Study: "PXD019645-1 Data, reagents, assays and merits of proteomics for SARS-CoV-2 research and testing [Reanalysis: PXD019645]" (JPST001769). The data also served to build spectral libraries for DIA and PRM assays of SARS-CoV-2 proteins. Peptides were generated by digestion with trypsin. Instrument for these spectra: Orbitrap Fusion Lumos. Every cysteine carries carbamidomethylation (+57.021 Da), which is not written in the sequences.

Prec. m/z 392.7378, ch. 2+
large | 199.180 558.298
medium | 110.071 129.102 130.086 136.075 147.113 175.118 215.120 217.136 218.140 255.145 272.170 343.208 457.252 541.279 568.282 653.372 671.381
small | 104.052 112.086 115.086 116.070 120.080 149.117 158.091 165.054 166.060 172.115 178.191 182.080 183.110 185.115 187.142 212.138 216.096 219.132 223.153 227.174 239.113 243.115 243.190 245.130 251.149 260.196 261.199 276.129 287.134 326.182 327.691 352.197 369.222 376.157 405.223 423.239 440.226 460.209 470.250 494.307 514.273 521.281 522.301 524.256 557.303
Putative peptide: LLTNAPR (confidence 99%)
Modified residues: none
Theoretical neutral mass: 783.4603 Da
Mass error: +1.0 ppm
Explained intensity: 49%
Bonds covered: 6 of 6
Fragment assignments:
112.086,imm R-NH3
158.091,y1-NH3
175.118,y1
199.180,a2
216.096,int TN
227.174,b2
255.145,y2-NH3
272.170,y2
287.134,int TNA
326.182,y3-NH3
343.208,y3
440.226,y4-NH3
457.252,y4
558.298,y5
653.372,y6-H2O
671.381,y6